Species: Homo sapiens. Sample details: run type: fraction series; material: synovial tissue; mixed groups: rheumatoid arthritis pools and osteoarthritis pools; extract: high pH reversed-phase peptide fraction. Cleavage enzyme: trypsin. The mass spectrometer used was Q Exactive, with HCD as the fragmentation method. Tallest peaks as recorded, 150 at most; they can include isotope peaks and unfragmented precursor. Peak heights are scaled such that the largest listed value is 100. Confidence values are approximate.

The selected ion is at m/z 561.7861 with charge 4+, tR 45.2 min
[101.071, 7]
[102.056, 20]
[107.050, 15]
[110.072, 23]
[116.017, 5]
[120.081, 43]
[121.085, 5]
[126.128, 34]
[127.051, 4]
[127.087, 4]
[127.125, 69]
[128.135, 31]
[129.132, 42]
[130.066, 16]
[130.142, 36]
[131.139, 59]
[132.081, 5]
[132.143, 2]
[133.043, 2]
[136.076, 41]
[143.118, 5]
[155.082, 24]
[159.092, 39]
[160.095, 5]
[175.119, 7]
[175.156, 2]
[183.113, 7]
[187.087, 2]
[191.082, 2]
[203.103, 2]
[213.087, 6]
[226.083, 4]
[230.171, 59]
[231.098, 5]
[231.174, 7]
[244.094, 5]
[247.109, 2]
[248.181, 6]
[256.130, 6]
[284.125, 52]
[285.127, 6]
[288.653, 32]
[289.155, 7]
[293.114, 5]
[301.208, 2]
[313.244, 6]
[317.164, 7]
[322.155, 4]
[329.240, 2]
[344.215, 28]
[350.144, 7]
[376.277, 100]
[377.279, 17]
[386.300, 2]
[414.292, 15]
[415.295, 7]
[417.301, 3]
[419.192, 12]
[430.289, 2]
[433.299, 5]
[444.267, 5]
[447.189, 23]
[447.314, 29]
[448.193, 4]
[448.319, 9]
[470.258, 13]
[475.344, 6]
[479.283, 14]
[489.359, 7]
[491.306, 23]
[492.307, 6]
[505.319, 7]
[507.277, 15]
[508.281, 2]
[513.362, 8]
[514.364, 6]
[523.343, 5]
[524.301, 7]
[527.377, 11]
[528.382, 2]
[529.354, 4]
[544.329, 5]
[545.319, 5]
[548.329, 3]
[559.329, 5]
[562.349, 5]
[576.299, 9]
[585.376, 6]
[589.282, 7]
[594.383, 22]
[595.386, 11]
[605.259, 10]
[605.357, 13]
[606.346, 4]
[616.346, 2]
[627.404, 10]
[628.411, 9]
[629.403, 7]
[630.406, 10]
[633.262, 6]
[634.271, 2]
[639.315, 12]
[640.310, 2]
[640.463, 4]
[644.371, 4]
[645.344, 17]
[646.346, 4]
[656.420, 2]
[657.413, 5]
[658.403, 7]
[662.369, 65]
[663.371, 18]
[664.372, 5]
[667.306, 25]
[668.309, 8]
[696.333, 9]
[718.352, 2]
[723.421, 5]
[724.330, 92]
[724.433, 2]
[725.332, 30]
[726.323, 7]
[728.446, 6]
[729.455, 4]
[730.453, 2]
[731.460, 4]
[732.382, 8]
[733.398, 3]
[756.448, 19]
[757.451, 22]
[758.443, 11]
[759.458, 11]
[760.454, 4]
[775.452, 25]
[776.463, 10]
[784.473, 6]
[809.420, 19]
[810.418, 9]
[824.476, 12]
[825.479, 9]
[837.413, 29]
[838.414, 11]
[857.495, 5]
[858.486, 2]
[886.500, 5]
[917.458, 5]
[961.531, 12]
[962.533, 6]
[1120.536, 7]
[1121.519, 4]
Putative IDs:
  [+229.1629]-NYC[+57.0215]GLPGEYWLGNDK[+229.1629]: 99%
Modifications: a TMT 6/10/11-plex tag on the N-terminus, carbamidomethylation on C3 and a TMT 6/10/11-plex tag on K15; Chemical formula: C96[13C]8H152N22[15N]2O29S; Bonds covered: 11 of 14; Source protein: Fibrinogen beta chain (FGB, P02675); Protein positions: 314-328; Neutral mass: 2243.115 Da; Order not fixed by the main ion series: P6-E8, G12-N13
Marked peaks: 102.056: immonium E; 126.128: reporter; 127.087: internal-PG-CO; 127.125: reporter; 128.135: reporter; 129.132: reporter; 130.142: reporter; 131.139: reporter; 132.143: reporter iso1; 133.043: immonium C(cam); 136.076: immonium Y; 155.082: internal-PG; 159.092: immonium W; 160.095: immonium W iso1; 230.171: tag ion; 231.174: tag ion iso1; 284.125: internal-PGE; 285.127: internal-PGE iso1; 293.114: internal-EY; 344.215: b1; 376.277: y1; 377.279: y1 iso1; 447.189: internal-PGEY; 448.193: internal-PGEY iso1; 479.283: a2; 491.306: y2; 492.307: y2 iso1; 507.277: b2; 508.281: b2 iso1; 639.315: a3; 645.344: y4-NH3; 646.346: y4-NH3 iso1; 662.369: y4; 663.371: y4 iso1; 664.372: y4 iso2; 667.306: b3; 668.309: b3 iso1; 696.333: a4; 724.330: b4; 725.332: b4 iso1; 775.452: y5; 809.420: a5; 810.418: a5 iso1; 837.413: b5; 838.414: b5 iso1; 961.531: y6; 962.533: y6 iso1; 1120.536: b8